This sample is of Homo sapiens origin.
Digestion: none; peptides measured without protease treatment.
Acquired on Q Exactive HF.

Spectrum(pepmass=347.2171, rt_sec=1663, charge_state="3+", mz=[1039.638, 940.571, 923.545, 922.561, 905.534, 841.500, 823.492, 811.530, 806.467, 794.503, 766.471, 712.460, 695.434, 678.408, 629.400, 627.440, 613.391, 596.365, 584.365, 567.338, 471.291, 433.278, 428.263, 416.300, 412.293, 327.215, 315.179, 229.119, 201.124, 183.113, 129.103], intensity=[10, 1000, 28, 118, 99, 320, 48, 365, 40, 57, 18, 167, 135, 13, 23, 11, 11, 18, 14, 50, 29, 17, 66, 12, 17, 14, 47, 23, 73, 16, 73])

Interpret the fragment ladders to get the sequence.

Taking the precursor at m/z 347.2171 with its charge of 3+, we get a neutral mass of 1038.629 Da.

Reading from the C-terminal end, the y series starts at water plus a proton (19.018):
y 428.263: +409.245 = a gap, left open
y 584.365: +156.102 = R
y 712.460: +128.095 = K
y 811.530: +99.070 = V
y 940.571: +129.041 = E
MH+ - last y ion: 99.07 = V

b ladder (N-terminus first), start = proton (1.007):
b2 229.119: +228.112 = a gap (could be D + L/I, or E + V, or M + P, in either order)
b 922.561: +693.442 = a gap, left open
Remainder from the last b ion to MH+ minus water: 99.07 = V

The complement of y 428.263 lies 310.18 from b 922.561: a gap, left open

The steps fix VEVKR[310.18]V, where a mass stands for residues that they leave open.

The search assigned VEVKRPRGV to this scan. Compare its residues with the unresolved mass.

310.18 = PRG (calculated 310.175)
Its calculated mass is 1038.630 Da, and the precursor gives 1038.629.

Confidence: 99%
Peak labels: 201.124 (a2) | 229.119 (b2) | 428.263 (y4) | 433.278 (b7 2+) | 567.338 (y5-NH3) | 584.365 (y5) | 695.434 (y6-NH3) | 712.460 (y6) | 794.503 (y7-NH3) | 811.530 (y7) | 905.534 (b8-NH3) | 922.561 (b8) | 923.545 (y8-NH3) | 940.571 (y8) | 1039.638 (prec)